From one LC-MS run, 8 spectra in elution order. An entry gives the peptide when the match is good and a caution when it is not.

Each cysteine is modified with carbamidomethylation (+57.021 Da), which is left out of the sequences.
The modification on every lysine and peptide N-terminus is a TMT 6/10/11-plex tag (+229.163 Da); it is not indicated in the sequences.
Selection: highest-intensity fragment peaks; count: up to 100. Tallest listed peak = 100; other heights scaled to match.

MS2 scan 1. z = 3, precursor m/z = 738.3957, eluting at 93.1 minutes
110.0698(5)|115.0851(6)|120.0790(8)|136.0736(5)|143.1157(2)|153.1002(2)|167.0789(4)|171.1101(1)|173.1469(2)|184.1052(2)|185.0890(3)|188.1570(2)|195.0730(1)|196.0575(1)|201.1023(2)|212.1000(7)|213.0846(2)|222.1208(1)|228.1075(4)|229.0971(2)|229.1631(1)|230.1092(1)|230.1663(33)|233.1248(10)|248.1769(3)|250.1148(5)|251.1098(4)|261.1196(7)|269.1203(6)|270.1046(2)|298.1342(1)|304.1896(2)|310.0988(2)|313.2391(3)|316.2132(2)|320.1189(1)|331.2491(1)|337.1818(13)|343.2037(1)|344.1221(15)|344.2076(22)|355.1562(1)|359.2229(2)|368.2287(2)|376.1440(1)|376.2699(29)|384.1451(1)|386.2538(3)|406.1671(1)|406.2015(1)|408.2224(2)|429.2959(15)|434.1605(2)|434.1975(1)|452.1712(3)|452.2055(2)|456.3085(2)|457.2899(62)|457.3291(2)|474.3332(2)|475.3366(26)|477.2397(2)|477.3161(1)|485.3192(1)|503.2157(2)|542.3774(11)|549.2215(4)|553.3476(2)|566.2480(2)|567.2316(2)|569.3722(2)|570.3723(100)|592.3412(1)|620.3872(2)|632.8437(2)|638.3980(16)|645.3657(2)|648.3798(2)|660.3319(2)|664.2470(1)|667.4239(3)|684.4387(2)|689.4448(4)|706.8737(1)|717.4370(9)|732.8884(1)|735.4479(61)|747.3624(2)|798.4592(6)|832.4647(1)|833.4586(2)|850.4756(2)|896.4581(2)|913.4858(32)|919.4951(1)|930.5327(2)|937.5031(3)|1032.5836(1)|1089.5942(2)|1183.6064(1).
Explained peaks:
| m/z | ion |
|---|---|
| 570.37 | b_3 |
| 457.29 | b_2 |
| 735.45 | y_4 |
| 230.17 | intact tag |
| 913.49 | b_6 |
| 376.27 | y_1 |
| 475.34 | y_2 |
| 344.21 | b_1 |
| 638.40 | y_3 |
| 344.12 | PMD internal |
| 429.30 | a_2 |
| 542.38 | a_3 |
| 233.12 | PY-CO internal |
| 717.44 | y_4-H2O |
| 212.10 | PN internal |
| 261.12 | PY internal |
| 798.46 | b_5 |
| 269.12 | PNG internal |
| 136.07 | imm Y |
| 185.09 | DP-CO internal |
| 667.42 | b_4 |
| 368.23 | y_4²⁺ |
| 184.11 | PN-CO internal |
| 620.39 | y_3-H2O |
| 201.10 | PM-CO internal |
| 850.48 | y_5 |
| 566.25 | PNGLS(-18.01)D internal |
| 213.08 | DP internal |
| 143.12 | GL-CO internal |
| 1089.59 | y_8 |
| 229.10 | PM internal |
| 457.33 | y_2-H2O |
| 896.46 | b_6-NH3 |
| 553.35 | b_3-NH3 |
| 316.21 | a_1 |
| 832.46 | y_5-H2O |
| 355.16 | GLS(-18.01)D internal |
| 919.50 | y_6 |
| 1032.58 | y_7 |
| 384.15 | DPNG internal |
| 298.13 | LS(-18.01)D internal |
| 171.11 | GL internal |
| 376.14 | DPY internal |
Ranked matches:
#1 NLIPMDPNGLS(-18.01)DPYVK 65%
#2 NLIPMDPNGLSD(-18.01)PYVK 5%

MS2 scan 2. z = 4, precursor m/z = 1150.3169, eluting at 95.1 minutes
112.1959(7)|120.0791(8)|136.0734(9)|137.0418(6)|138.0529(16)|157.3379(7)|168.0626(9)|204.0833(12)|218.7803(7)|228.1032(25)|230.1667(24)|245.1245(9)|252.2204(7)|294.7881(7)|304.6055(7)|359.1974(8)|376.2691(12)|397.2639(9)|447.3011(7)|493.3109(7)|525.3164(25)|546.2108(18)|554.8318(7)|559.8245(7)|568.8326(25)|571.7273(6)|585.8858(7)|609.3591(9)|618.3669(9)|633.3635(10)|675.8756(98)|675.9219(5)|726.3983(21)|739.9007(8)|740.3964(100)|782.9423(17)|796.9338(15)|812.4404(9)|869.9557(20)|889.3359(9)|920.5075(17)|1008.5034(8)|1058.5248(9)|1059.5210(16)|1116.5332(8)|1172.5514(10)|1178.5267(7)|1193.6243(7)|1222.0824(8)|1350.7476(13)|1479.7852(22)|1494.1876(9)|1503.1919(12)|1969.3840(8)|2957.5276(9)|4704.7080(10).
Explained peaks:
| m/z | ion |
|---|---|
| 740.40 | b_9²⁺ |
| 675.88 | b_8²⁺ |
| 568.83 | b_6²⁺ |
| 525.32 | b_5²⁺ |
| 230.17 | intact tag |
| 1479.79 | b_9 |
| 546.21 | PFADD internal |
| 920.51 | y_6 |
| 796.93 | b_10²⁺ |
| 1350.75 | b_8 |
| 1503.19 | y_22²⁺ |
| 376.27 | y_1 |
| 633.36 | y_3 |
| 1172.55 | y_16-NH3²⁺ |
| 609.36 | b_7-H2O²⁺ |
| 245.12 | PF internal |
| 136.07 | imm Y |
| 618.37 | b_7²⁺ |
| 1494.19 | y_22-H2O²⁺ |
| 1116.53 | y_15²⁺ |
| 120.08 | imm F |
| 1008.50 | y_13²⁺ |
| 1222.08 | y_17-NH3²⁺ |
| 559.82 | b_6-H2O²⁺ |
Ranked matches:
#1 KSFVESVDEIPFADDVEDTYDDKTEDSSLQEK selected as M+1 90%
Bonds covered: 11 of 31; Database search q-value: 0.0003; Protein's organism: Mus musculus; Stretches of unproven order: K1-E5, P11-E17, D18-T19, Y20-D26, S27-L29, Q30-E31

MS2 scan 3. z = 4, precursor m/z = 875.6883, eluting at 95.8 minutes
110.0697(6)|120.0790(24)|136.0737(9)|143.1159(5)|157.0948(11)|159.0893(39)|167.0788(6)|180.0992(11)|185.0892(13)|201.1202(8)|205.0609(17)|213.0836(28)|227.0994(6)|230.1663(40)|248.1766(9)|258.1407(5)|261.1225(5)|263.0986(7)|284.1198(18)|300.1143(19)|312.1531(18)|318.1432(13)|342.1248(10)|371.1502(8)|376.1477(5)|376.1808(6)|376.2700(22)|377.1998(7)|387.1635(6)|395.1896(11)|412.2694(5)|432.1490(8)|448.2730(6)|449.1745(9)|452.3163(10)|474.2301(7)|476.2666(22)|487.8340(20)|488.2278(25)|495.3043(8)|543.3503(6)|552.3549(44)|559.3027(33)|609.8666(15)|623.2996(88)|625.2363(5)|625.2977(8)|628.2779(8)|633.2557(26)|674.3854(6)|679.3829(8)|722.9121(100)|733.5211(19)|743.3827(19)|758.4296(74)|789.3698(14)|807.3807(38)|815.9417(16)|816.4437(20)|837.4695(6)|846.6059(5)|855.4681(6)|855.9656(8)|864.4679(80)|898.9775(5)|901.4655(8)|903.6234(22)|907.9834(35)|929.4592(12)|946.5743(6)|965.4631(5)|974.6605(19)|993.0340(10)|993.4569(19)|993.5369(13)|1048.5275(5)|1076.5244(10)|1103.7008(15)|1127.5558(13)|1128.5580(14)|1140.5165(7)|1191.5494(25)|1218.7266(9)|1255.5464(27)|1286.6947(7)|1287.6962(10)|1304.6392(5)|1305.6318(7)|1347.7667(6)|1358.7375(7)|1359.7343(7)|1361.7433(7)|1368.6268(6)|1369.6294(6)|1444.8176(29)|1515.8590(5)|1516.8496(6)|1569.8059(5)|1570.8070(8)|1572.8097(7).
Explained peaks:
| m/z | ion |
|---|---|
| 722.91 | y_9²⁺ |
| 623.30 | b_3 |
| 864.47 | y_12²⁺ |
| 758.43 | y_10²⁺ |
| 552.35 | y_6²⁺ |
| 230.17 | intact tag |
| 159.09 | imm W |
| 807.38 | b_5 |
| 907.98 | y_13²⁺ |
| 1444.82 | y_9 |
| 213.08 | PD internal |
| 1255.55 | b_8 |
| 633.26 | PSWFD internal |
| 120.08 | imm F |
| 903.62 | y_4 |
| 376.27 | y_1 |
| 816.44 | y_11²⁺ isotope |
| 487.83 | y_5²⁺ |
| 300.11 | SPD internal |
| 733.52 | y_2 |
| 974.66 | y_5 |
| 993.46 | b_6 |
| 284.12 | PDA internal |
| 205.06 | M(+15.99)G internal |
| 815.94 | y_11²⁺ |
| 609.87 | y_7²⁺ |
| 1103.70 | y_6 |
| 789.37 | b_5-H2O |
| 318.14 | LM(+15.99)G internal |
| 993.54 | y_15²⁺ isotope |
| 185.09 | PS internal |
| 157.09 | PS-CO internal |
| 452.32 | y_4²⁺ |
| 993.03 | y_15²⁺ |
| 342.12 | PED internal |
| 1218.73 | y_7 |
| 449.17 | WFD internal |
| 371.15 | SPDA internal |
| 201.12 | LS internal |
| 855.97 | y_12-H2O²⁺ isotope |
| 263.10 | FD internal |
| 1140.52 | b_7 |
| 543.35 | y_6-H2O²⁺ |
| 674.39 | y_8²⁺ |
| 1347.77 | y_8 |
| 167.08 | PS-H2O internal |
| 1369.63 | b_9 isotope |
| 376.18 | FDL internal |
| 227.10 | PE internal |
| 1368.63 | b_9 |
| 1516.85 | y_10 isotope |
| 855.47 | y_12-H2O²⁺ |
| 261.12 | LM(+15.99) internal |
| 258.14 | GLS internal |
| 376.15 | DLM(+15.99) internal |
| 965.46 | a_6 |
| 1515.86 | y_10 |
| 846.61 | y_3 |
| 625.24 | PDAPED internal |
| 898.98 | y_13-H2O²⁺ |
Ranked matches:
#1 M(+31.99)VMPSWFDLM(+15.99)GLSPDAPEDEAGIKK 50%
#2 MVM(+31.99)PSWFDLM(+15.99)GLSPDAPEDEAGIKK 40%
Protein's organism: Mus musculus

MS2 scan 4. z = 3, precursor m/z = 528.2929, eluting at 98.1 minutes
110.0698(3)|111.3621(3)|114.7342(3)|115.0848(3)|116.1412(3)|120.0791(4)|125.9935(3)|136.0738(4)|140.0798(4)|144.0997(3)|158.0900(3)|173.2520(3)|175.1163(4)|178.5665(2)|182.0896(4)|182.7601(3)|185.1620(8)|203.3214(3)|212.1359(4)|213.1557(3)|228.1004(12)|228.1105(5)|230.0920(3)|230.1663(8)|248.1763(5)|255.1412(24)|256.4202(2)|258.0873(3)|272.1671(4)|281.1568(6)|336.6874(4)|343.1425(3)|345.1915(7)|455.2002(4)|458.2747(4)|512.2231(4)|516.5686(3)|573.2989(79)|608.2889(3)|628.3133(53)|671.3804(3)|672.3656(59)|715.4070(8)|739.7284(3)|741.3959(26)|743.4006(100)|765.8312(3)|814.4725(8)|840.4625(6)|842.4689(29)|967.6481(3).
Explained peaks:
| m/z | ion |
|---|---|
| 743.40 | b_5 |
| 573.30 | b_3 |
| 672.37 | b_4 |
| 628.31 | y_6 |
| 842.47 | b_6 |
| 741.40 | y_7 |
| 255.14 | y_2-NH3 |
| 228.10 | y_4-NH3²⁺ |
| 185.16 | VL-CO internal |
| 814.47 | a_6 |
| 715.41 | a_5 |
| 230.17 | intact tag |
| 345.19 | b_1 |
| 840.46 | y_8 |
| 175.12 | y_1 |
| 458.27 | b_2 |
| 455.20 | y_4-NH3 |
| 272.17 | y_2 |
| 512.22 | y_5-NH3 |
| 258.09 | GS(-18.01)M internal |
| 158.09 | y_1-NH3 |
| 213.16 | VL internal |
Ranked matches:
#1 DLDVAVLVGS(-18.01)MPR 90%
Bonds covered: 9 of 12; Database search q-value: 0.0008; Protein's organism: Mus musculus; Stretches of unproven order: V8-M11

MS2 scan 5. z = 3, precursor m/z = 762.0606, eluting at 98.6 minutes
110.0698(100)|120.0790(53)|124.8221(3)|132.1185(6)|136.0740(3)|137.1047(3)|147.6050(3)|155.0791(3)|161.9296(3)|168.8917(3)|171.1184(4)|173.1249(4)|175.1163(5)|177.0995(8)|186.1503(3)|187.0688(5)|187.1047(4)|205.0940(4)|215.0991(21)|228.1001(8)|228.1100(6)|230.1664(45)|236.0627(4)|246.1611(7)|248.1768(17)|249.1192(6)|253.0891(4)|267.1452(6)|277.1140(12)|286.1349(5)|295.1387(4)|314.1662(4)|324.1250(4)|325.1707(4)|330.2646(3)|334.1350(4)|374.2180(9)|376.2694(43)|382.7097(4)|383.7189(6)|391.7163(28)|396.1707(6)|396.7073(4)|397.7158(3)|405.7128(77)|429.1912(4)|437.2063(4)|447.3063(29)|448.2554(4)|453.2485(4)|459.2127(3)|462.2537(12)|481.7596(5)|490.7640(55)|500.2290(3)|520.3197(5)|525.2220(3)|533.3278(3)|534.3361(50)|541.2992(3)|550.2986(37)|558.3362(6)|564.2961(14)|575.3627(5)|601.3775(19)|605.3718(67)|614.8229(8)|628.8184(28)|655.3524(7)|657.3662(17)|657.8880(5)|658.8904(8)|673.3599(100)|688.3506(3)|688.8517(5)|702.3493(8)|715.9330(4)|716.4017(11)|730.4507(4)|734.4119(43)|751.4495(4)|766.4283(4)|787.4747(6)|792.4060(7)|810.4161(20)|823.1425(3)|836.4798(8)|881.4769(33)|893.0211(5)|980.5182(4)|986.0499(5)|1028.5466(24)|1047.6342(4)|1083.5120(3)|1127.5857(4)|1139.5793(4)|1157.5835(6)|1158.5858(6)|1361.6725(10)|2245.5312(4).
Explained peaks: no assignments
Ranked matches: not identified

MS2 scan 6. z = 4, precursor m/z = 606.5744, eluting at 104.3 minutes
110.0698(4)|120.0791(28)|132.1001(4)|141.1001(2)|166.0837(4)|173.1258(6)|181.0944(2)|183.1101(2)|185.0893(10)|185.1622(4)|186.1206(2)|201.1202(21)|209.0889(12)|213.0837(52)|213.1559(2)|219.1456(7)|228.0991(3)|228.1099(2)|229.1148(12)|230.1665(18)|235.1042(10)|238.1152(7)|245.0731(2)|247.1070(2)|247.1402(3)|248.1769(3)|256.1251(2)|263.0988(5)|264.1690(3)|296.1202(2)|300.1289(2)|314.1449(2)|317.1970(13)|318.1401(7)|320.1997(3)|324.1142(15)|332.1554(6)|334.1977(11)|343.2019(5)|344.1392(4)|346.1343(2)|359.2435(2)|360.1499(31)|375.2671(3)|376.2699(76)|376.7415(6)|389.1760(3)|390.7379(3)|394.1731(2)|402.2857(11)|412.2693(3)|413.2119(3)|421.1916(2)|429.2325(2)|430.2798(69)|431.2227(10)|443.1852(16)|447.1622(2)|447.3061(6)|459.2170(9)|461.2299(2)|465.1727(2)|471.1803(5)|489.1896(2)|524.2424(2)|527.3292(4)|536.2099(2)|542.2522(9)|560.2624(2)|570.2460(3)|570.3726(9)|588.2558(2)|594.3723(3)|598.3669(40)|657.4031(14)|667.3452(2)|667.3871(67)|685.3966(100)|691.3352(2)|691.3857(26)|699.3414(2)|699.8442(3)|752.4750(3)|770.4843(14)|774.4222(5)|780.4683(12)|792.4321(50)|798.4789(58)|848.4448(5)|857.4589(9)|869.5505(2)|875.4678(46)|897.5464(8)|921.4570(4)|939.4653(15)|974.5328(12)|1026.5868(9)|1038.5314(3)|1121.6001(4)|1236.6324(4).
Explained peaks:
| m/z | ion |
|---|---|
| 685.40 | b_5 |
| 376.27 | y_1 |
| 430.28 | b_2 |
| 667.39 | b_5-H2O |
| 798.48 | b_6 |
| 213.08 | PD internal |
| 792.43 | y_5 |
| 875.47 | y_6-CH4SO |
| 598.37 | b_4 |
| 360.15 | PDF internal |
| 120.08 | imm F |
| 691.39 | y_4 |
| 201.12 | SL internal |
| 230.17 | intact tag |
| 939.47 | y_6 |
| 657.40 | a_5 |
| 770.48 | a_6 |
| 317.20 | b_1 |
| 229.11 | VE internal |
| 780.47 | b_6-H2O |
| 974.53 | y_7-CH4SO |
| 402.29 | a_2 |
| 235.10 | DF-CO internal |
| 185.09 | PD-CO internal |
| 1026.59 | b_8 |
| 570.37 | a_4 |
| 459.22 | PDFV internal |
| 897.55 | b_7 |
| 219.15 | FV-CO internal |
| 238.12 | PAS-H2O internal |
| 447.31 | y_2 |
| 173.13 | SL-CO internal |
| 263.10 | DF internal |
| 774.42 | y_5-H2O |
| 185.16 | LV-CO internal |
| 921.46 | y_6-H2O |
| 527.33 | b_3 |
| 1236.63 | y_9-CH4SO |
| 1121.60 | y_8-CH4SO |
| 412.27 | b_2-H2O |
| 594.37 | y_3 |
| 1038.53 | y_7 |
| 699.84 | y_10²⁺ isotope |
| 247.14 | FV internal |
| 183.11 | SL-H2O internal |
| 699.34 | y_10²⁺ |
| 346.13 | TD(-18.01)F internal |
| 247.11 | VM(+15.99) internal |
| 256.13 | PAS internal |
| 869.55 | a_7 |
| 213.16 | LV internal |
| 461.23 | y_6-H2O²⁺ |
| 359.24 | y_1-NH3 |
| 667.35 | y_10-CH4SO²⁺ |
| 394.17 | FVM(+15.99) internal |
| 489.19 | EPDF internal |
Ranked matches:
#1 SLPASLVEPDFVM(+15.99)TD(-18.01)FAK 85%
Bonds covered: 15 of 17; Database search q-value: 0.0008; Protein's organism: Mus musculus; Stretches of unproven order: P9-F11

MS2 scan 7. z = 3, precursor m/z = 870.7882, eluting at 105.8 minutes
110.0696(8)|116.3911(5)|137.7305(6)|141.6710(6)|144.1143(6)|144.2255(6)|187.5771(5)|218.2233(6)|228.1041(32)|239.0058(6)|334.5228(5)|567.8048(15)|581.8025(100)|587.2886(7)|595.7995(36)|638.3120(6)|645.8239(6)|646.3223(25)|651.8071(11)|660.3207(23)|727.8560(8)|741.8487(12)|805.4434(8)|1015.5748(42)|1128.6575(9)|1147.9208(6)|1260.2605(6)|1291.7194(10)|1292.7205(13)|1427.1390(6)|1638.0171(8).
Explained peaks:
| m/z | ion |
|---|---|
| 1015.57 | y_9 |
| 595.80 | b_9²⁺ |
| 660.32 | b_10²⁺ |
| 1292.72 | y_11 isotope |
| 741.85 | b_11²⁺ |
| 651.81 | b_10-NH3²⁺ |
| 1291.72 | y_11 |
| 1128.66 | y_10 |
| 805.44 | y_7 |
| 110.07 | imm H |
| 587.29 | b_9-NH3²⁺ |
Ranked matches:
#1 IANDNS(-18.01)LNHEYLPILGLAEFR 25%
#2 IAND(-18.01)NSLNHEYLPILGLAEFR 10%

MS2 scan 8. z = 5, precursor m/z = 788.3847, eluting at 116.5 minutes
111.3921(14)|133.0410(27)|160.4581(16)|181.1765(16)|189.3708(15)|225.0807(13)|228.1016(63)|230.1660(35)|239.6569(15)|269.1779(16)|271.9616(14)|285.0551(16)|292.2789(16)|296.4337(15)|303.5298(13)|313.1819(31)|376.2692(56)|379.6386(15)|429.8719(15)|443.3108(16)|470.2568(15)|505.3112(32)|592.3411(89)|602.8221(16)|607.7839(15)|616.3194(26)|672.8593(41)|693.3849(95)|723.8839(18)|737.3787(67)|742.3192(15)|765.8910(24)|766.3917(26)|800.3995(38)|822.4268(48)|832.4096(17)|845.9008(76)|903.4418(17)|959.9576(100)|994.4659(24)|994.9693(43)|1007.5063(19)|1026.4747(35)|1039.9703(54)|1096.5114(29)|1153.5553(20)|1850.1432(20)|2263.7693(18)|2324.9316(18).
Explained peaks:
| m/z | ion |
|---|---|
| 959.96 | b_16²⁺ |
| 693.38 | y_4 |
| 592.34 | y_3 |
| 845.90 | b_14²⁺ |
| 737.38 | b_12²⁺ |
| 376.27 | y_1 |
| 1039.97 | b_17²⁺ |
| 822.43 | y_5 |
| 672.86 | b_11²⁺ |
| 230.17 | intact tag |
| 505.31 | y_2 |
| 313.18 | LQA internal |
| 1096.51 | b_18²⁺ |
| 133.04 | imm C(cam) |
| 616.32 | b_10²⁺ |
| 766.39 | b_13²⁺ isotope |
| 765.89 | b_13²⁺ |
| 1007.51 | y_7 |
Ranked matches:
#1 ITAADRTEGSLEGCLDCLLQALAQN(+0.98)NAETSEK 65%
#2 ITAADRTEGSLEGCLDCLLQ(+0.98)ALAQNNAETSEK 10%
#3 ITAADRTEGSLEGCLDCLLQALAQ(+0.98)NNAETSEK 10%
#4 ITAADRTEGSLEGCLDCLLQALAQNNAETSEK selected as M+1 5%

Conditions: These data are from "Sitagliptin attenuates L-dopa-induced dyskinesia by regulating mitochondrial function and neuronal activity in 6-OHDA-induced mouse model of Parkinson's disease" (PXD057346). Taxon: Mus musculus. The proteins were cleaved with trypsin. Fragmentation: HCD; instrument: Orbitrap Exploris 240.